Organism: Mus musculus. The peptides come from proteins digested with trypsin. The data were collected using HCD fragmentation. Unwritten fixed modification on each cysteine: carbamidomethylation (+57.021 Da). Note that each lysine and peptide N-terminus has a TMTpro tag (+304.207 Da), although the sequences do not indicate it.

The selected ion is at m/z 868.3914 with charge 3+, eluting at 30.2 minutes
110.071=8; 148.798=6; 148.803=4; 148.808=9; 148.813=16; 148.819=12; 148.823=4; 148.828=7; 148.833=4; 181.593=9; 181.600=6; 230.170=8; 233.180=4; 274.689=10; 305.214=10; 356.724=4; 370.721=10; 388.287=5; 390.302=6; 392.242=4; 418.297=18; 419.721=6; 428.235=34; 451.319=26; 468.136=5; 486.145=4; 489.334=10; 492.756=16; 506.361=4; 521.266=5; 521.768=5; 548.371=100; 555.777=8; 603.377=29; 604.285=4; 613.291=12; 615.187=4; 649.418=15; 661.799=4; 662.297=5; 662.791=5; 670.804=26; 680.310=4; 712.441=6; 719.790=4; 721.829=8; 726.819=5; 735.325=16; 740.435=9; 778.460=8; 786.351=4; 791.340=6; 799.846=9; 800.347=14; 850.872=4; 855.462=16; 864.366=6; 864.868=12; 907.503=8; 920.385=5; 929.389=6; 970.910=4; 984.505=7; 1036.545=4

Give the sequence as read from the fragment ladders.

Taking the precursor at m/z 868.3914 with its charge of 3+, we get a neutral mass of 2602.152 Da.

y ions: C-terminus first, starting mass water plus a proton (19.018):
y1 451.319: +432.301 = K(+304.21)
y2 548.371: +97.052 = P
y3 649.418: +101.047 = T
y4 778.460: +129.042 = E
y5 907.503: +129.043 = E
y6 1036.545: +129.042 = E
Interval from the last y ion to the full peptide (MH+): 1566.61 = residues not identified by this step

b series read N-terminus first; origin at a proton (1.007):
b1 418.297: +417.290 = L/I with the terminal +304.21
b2 489.334: +71.037 = A
b3 603.377: +114.043 = N
b4 740.435: +137.058 = H
b5 855.462: +115.027 = D
b6 984.505: +129.043 = E

The complement of y 1036.545 lies 583.12 from b 984.505: residues not identified by this step

Reading, N- to C-terminus: LANHDE{583.12}EEETPK (unresolved stretches are given as masses). L is written for L/I.

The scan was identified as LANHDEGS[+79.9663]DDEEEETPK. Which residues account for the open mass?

GS[+79.9663]DDE weighs 583.116, for the gap of 583.12.
Whole peptide: calculated 2602.157 Da, measured 2602.152.

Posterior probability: 99%
Peak assignments:
m/z 110.071: imm. H
m/z 274.689: y(2)^2
m/z 305.214: whole tag
m/z 370.721: b(4)^2
m/z 390.302: a(1)
m/z 418.297: b(1)
m/z 419.721: b(5)-NH3^2
m/z 428.235: b(5)^2
m/z 451.319: y(1)
m/z 489.334: b(2)
m/z 492.756: b(6)^2
m/z 521.266: b(7)^2
m/z 521.768: b(7)^2 M+1
m/z 548.371: y(2)
m/z 555.777: b(8)-H3PO4^2
m/z 603.377: b(3)
m/z 613.291: b(9)-H3PO4^2
m/z 649.418: y(3)
m/z 670.804: b(10)-H3PO4^2
m/z 712.441: a(4)
m/z 719.790: b(10)^2
m/z 735.325: b(11)-H3PO4^2
m/z 740.435: b(4)
m/z 778.460: y(4)
m/z 799.846: b(12)-H3PO4^2
m/z 800.347: b(12)-H3PO4^2 M+1
m/z 855.462: b(5)
m/z 864.366: b(13)-H3PO4^2
m/z 907.503: y(5)
m/z 984.505: b(6)
m/z 1036.545: y(6)